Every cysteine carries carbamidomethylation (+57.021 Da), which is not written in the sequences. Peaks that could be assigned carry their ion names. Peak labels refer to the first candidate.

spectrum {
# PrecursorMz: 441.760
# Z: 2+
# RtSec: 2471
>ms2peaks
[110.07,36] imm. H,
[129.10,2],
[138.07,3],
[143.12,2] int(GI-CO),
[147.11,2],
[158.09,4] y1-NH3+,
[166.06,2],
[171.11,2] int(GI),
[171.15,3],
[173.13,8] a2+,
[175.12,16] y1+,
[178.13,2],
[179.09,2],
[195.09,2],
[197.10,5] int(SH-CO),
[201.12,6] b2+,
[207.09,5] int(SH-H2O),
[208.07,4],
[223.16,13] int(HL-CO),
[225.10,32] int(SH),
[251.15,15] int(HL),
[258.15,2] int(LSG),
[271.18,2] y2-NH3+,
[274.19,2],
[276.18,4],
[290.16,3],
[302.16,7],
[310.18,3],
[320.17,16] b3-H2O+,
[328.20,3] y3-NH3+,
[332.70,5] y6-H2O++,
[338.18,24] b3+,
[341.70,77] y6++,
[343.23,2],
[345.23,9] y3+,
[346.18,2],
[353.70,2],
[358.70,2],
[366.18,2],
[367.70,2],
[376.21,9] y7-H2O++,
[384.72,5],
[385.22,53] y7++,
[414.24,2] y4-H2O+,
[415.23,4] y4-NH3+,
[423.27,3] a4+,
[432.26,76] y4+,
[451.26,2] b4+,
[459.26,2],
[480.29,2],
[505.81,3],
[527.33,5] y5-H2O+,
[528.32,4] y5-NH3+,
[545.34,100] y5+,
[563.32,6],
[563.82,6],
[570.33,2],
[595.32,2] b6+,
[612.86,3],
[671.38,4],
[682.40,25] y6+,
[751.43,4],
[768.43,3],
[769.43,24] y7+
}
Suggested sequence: ISHLSGIR, good
Calculated mass: 881.5083 Da
Protein match: Serine beta-lactamase-like protein LACTB, mitochondrial (LACTB, P83111)
Position in protein: 214-221
Organism: Homo sapiens

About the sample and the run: Organism of origin: Homo sapiens. How were the ions fragmented? By HCD.